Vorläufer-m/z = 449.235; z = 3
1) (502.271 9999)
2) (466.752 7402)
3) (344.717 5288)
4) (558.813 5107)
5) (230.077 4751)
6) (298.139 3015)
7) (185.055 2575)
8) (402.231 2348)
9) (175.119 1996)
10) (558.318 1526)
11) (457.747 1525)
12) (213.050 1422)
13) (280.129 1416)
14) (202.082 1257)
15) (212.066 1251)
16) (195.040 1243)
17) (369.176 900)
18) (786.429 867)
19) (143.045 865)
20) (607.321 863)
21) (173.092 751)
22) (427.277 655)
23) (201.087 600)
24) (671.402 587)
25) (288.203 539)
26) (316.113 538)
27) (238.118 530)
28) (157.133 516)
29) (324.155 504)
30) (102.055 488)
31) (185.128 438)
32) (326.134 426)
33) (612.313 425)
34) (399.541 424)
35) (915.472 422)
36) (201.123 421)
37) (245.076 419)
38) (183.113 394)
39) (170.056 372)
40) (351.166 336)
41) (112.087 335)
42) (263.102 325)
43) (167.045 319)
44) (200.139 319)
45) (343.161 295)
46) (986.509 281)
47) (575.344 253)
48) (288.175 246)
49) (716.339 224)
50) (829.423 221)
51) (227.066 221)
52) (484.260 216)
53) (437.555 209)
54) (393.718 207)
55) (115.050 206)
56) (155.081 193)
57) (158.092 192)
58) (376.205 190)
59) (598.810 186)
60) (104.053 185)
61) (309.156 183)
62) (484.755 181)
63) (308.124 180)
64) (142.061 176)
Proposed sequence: DNLAEDIMRLR
Estimated probability: 99%
Modified residues: none | Elemental formula: C55H96N18O19S | Monoisotopic mass: 1344.6820 Da | Bonds covered: 8 of 10 | From protein: Vimentin (VIM, P08670) | Residues whose order the peaks leave open: D1-N2, M8-R9
Peak annotations:
- 502.271: y8++
- 466.752: y7++
- 344.717: y5++
- 558.813: y9++
- 230.077: b2
- 402.231: y6++
- 175.119: y1
- 558.318: y4-NH3
- 457.747: y7-H2O++
- 213.050: b2-NH3
- 202.082: a2
- 212.066: b2-H2O
- 786.429: y6-NH3
- 607.321: y10-NH3++
- 173.092: int. AE-CO
- 427.277: y3-NH3
- 201.087: int. AE
- 671.402: y5-NH3
- 288.203: y2
- 316.113: int. AED
- 157.133: int. LA-CO
- 102.055: imm. E
- 185.128: int. LA
- 326.134: b3-NH3
- 915.472: y7-NH3
- 245.076: int. ED
- 112.087: imm. R-NH3
- 343.161: b3
- 986.509: y8-NH3
- 575.344: y4
- 288.175: y4++
- 227.066: int. ED-H2O
- 393.718: y6-NH3++
- 158.092: y1-NH3
- 104.053: imm. M

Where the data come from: The sample was obtained from Homo sapiens. Recorded for this sample: material: formalin-fixed paraffin-embedded tumor tissue; clinical group: diffuse large B-cell lymphoma; mixed: patient tumor and super-SILAC cell line standard; extract: tryptic peptides, strong anion exchange fractionation. The digest was prepared with trypsin. These are HCD spectra.